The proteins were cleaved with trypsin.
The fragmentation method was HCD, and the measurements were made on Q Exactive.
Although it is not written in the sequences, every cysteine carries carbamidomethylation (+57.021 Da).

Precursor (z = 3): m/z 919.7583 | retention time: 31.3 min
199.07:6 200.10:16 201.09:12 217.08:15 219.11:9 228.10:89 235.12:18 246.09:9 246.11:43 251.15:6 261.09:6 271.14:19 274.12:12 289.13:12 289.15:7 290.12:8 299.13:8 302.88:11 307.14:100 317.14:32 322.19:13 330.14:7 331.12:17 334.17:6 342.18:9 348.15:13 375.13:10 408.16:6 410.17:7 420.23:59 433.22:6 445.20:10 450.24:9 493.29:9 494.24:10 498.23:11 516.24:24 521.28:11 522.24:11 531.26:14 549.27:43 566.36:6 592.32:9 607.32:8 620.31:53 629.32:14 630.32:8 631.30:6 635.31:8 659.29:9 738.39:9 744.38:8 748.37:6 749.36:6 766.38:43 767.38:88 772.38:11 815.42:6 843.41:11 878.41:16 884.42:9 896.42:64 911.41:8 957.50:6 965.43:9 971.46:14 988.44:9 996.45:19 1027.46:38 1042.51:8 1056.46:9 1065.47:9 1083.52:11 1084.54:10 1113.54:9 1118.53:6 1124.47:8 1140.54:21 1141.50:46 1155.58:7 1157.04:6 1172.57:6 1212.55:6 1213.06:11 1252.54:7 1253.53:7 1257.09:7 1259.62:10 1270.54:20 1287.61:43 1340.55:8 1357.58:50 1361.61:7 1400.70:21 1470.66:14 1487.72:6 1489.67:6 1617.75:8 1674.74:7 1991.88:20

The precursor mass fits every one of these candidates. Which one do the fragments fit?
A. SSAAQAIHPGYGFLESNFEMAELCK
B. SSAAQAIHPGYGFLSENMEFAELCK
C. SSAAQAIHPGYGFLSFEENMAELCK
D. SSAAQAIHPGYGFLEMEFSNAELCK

B fits best.

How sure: confident, 99%
Ions assigned: {"int. SE-H2O": 199.07, "int. AQ": 200.10, "int. AE": 201.09, "int. SE": 217.08, "int. FA": 219.11, "b3-H2O+": 228.10, "int. HP": 235.12, "int. NM": 246.09, "b3+": 246.11, "int. IH": 251.15, "int. ME": 261.09, "int. AAQ": 271.14, "int. LC": 274.12, "y2-H2O+": 289.13, "a4+": 289.15, "y2-NH3+": 290.12, "b4-H2O+": 299.13, "y2+": 307.14, "b4+": 317.14, "int. AIH": 322.19, "int. EFA-H2O": 330.14, "int. SEN": 331.12, "int. AAQA": 342.18, "int. EFA": 348.15, "int. ENM": 375.13, "int. MEF": 408.16, "y3+": 420.23, "b5+": 445.20, "int. QAIH": 450.24, "b6-H2O+": 498.23, "b6+": 516.24, "int. PGYGF": 522.24, "y4-H2O+": 531.26, "y4+": 549.27, "y5+": 620.31, "b7+": 629.32, "int. PGYGFL": 635.31, "a8+": 738.39, "b8-H2O+": 748.37, "b8-NH3+": 749.36, "b8+": 766.38, "y6+": 767.38, "y7-H2O+": 878.41, "y7+": 896.42, "y17++": 996.45, "y8+": 1027.46, "y18-NH3++": 1056.46, "b11+": 1083.52, "y9-NH3+": 1124.47, "b12+": 1140.54, "y9+": 1141.50, "y20++": 1157.04, "y21-NH3++": 1212.55, "y21-NH3++ M+1": 1213.06, "y10-NH3+": 1253.53, "a13+": 1259.62, "y10+": 1270.54, "b13+": 1287.61, "y11-NH3+": 1340.55, "y11+": 1357.58, "b14+": 1400.70, "y12+": 1470.66, "b15+": 1487.72, "y14+": 1674.74, "y17+": 1991.88}